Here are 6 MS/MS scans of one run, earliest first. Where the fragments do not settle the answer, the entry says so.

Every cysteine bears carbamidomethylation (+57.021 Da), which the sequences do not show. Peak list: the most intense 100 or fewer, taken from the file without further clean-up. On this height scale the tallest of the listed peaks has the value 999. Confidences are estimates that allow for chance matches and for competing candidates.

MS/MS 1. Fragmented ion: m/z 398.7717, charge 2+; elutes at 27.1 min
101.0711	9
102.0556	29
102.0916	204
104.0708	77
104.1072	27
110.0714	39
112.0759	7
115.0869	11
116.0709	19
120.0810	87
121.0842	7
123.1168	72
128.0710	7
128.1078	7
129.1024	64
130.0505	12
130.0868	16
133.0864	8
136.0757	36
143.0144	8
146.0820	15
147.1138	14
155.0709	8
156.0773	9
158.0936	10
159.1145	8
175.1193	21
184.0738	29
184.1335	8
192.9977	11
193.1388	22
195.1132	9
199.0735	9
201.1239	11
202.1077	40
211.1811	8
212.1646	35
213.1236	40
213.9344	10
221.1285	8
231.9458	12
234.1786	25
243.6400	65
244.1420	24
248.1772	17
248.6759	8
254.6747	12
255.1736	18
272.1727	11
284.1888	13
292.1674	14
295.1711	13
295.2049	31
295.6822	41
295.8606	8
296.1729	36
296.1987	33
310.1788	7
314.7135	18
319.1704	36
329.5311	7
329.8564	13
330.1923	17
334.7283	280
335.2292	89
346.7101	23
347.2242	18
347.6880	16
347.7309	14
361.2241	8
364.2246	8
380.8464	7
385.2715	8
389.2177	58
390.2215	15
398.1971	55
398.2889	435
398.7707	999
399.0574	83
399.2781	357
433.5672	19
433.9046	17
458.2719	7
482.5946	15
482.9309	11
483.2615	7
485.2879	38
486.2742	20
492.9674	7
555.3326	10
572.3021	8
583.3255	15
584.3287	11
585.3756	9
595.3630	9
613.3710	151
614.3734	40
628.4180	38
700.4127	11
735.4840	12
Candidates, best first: unknown

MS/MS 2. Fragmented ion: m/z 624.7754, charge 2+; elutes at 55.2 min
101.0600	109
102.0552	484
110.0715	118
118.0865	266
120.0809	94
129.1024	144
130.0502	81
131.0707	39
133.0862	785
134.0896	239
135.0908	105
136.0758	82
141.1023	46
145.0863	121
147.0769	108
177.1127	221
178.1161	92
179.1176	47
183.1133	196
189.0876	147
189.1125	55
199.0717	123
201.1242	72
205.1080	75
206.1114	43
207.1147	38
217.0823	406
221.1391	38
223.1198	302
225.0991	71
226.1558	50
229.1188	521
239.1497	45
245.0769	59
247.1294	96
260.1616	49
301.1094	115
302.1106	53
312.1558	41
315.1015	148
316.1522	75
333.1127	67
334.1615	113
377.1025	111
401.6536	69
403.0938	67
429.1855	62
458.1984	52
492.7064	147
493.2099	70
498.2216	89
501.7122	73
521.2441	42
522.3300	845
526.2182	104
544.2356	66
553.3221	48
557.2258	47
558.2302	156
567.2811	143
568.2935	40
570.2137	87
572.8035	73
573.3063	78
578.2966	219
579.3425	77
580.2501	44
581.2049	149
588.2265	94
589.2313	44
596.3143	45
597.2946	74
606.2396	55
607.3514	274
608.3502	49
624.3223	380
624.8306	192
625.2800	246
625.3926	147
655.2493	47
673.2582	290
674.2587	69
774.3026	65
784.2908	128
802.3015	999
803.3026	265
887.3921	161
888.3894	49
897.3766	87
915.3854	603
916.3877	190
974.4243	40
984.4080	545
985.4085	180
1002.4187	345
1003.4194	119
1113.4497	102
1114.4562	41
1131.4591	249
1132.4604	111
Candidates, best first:
  HSGFEDELSEV | 99%
Molecular formula: C53H77N13O22; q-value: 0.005
Ions assigned:
y1+	118.0865
y2+	247.1294
y3+	334.1615
b2+	225.0991
b4+	429.1855
b5+	558.2302
b6+	673.2582
b7+	802.3015
b7++	401.6536
b8+	915.3854
b8++	458.1984
b9+	1002.4187
b9++	501.7122
b10+	1131.4591
y2-H2O+	229.1188
y3-H2O+	316.1522
b6-H2O+	655.2493
b7-H2O+	784.2908
b8-H2O+	897.3766
b9-H2O+	984.4080
b9-H2O++	492.7064
b10-H2O+	1113.4497
b10-H2O++	557.2258
a7+	774.3026
a8+	887.3921
a9+	974.4243
immonium E	102.0552
immonium H	110.0715
immonium F	120.0809
b9-H2O++ M+1	493.2099
b6+ M+1	674.2587
b7+ M+1	803.3026
a8+ M+1	888.3894
b8+ M+1	916.3877
b9-H2O+ M+1	985.4085
b9+ M+1	1003.4194
b10-H2O+ M+1	1114.4562
b10+ M+1	1132.4604

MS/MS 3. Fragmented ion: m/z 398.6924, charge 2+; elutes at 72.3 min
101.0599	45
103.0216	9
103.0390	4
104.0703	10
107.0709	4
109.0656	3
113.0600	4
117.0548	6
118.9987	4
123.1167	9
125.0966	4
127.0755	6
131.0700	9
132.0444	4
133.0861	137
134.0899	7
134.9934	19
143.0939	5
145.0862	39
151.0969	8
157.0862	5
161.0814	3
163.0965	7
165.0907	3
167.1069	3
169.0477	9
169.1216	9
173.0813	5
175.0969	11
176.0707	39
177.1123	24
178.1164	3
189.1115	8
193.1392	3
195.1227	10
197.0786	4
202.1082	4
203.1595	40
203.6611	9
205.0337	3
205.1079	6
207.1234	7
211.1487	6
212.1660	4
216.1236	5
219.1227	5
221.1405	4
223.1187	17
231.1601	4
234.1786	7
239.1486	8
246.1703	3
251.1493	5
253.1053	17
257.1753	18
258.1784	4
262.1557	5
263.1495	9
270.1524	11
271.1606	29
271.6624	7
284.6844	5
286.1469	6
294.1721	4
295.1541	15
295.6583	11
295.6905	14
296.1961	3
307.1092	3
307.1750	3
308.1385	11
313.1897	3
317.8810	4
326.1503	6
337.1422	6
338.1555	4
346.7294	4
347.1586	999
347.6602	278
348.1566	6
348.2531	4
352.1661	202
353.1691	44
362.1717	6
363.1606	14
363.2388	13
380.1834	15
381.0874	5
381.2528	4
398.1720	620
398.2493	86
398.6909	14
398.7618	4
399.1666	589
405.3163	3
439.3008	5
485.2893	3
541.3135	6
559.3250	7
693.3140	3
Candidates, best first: no confident match

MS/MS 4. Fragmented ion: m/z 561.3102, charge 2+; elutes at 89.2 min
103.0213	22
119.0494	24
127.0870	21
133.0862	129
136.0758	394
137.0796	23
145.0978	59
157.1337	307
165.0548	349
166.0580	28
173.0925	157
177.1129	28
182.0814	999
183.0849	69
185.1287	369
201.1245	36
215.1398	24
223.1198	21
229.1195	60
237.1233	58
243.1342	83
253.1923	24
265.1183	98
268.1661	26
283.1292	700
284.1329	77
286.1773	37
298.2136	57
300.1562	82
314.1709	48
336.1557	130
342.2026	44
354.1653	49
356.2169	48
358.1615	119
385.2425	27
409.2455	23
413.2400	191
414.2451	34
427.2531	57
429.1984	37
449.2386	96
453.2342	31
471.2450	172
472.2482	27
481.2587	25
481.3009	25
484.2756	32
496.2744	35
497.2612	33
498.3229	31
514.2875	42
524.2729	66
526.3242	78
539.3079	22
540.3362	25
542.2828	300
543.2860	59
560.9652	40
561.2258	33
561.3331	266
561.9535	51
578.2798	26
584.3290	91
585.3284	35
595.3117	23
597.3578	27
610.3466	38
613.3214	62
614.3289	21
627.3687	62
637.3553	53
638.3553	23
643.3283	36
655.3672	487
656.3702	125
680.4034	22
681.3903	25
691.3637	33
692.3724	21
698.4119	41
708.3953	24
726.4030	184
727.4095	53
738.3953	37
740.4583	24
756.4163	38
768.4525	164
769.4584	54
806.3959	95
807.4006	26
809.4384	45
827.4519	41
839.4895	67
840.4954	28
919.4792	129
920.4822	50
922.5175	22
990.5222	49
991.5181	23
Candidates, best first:
  LALDIEIATY | 50%
  LALDLEIATY | 50%
Ions assigned (best match):
y1+	182.0814
y2+	283.1292
y3+	354.1653
b2+	185.1287
b3+	298.2136
b4+	413.2400
b5+	526.3242
b6+	655.3672
b7+	768.4525
b8+	839.4895
y2-H2O+	265.1183
y3-H2O+	336.1557
y4-H2O+	449.2386
y5-H2O+	578.2798
y6-H2O+	691.3637
y7-H2O+	806.3959
y8-H2O+	919.4792
y9-H2O+	990.5222
b6-H2O+	637.3553
b9-H2O+	922.5175
a2+	157.1337
a4+	385.2425
a6+	627.3687
a7+	740.4583
internal AT-CO	145.0978
internal AT	173.0925
internal LD-CO	201.1245
internal IE-CO	215.1398
internal LD	229.1195
internal IE	243.1342
internal IAT-H2O	268.1661
internal IAT	286.1773
internal ALD	300.1562
internal EIA	314.1709
internal LDI	342.2026
internal IEI	356.2169
internal DIE	358.1615
internal IEIA	427.2531
internal LDIE	471.2450
immonium Y	136.0758
immonium Y M+1	137.0796
y1+ M+1	183.0849
y2+ M+1	284.1329
b4+ M+1	414.2451
internal LDIE M+1	472.2482
b6-H2O+ M+1	638.3553
b6+ M+1	656.3702
y6-H2O+ M+1	692.3724
b7+ M+1	769.4584
y7-H2O+ M+1	807.4006
b8+ M+1	840.4954
y8-H2O+ M+1	920.4822
y9-H2O+ M+1	991.5181

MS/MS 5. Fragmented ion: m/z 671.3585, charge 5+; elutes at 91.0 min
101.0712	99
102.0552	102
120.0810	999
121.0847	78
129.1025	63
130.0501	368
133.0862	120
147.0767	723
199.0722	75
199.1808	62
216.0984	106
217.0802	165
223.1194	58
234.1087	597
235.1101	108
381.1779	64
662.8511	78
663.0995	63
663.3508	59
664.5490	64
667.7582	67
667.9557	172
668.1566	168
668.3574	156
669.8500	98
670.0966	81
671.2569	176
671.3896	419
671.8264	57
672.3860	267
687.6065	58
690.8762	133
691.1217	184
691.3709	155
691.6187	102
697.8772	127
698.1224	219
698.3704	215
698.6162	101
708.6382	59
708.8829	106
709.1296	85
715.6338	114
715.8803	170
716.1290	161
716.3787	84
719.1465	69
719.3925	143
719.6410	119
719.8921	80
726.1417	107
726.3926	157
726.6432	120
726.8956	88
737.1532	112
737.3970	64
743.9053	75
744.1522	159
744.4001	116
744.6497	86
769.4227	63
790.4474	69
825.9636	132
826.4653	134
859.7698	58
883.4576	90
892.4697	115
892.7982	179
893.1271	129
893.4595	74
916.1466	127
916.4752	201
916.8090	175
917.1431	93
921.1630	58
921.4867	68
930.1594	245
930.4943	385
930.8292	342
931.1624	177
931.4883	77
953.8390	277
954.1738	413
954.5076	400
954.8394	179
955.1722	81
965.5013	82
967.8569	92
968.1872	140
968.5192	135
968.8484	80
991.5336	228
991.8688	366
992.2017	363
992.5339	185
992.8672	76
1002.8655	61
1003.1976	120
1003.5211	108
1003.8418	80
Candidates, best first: unknown

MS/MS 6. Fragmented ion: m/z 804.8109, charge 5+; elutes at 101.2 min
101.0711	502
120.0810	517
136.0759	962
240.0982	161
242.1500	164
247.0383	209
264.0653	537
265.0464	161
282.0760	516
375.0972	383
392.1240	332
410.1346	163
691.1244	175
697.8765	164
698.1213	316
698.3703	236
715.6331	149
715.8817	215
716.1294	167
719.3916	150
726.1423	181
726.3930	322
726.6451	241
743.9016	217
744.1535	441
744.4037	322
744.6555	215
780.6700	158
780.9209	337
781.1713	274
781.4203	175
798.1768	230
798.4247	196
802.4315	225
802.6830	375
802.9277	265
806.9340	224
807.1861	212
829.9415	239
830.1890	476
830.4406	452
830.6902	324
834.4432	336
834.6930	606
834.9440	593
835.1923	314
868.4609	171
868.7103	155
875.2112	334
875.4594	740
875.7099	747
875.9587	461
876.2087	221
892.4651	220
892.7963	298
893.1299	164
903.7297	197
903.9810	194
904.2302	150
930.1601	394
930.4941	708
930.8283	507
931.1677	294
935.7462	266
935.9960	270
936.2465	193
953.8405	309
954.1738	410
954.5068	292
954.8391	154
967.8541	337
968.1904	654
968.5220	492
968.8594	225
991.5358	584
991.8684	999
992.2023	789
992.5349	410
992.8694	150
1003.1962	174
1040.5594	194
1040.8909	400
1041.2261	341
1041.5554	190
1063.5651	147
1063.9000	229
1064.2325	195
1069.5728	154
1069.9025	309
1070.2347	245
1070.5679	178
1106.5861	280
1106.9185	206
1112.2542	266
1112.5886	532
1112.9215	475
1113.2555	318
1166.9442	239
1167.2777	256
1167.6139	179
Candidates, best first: unknown

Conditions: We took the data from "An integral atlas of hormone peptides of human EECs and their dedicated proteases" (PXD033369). The biological source of the sample is Homo sapiens. Experimental condition: genotype: wild type. Peptides analyzed as is, no protease digest. Spectra from Orbitrap Exploris 480.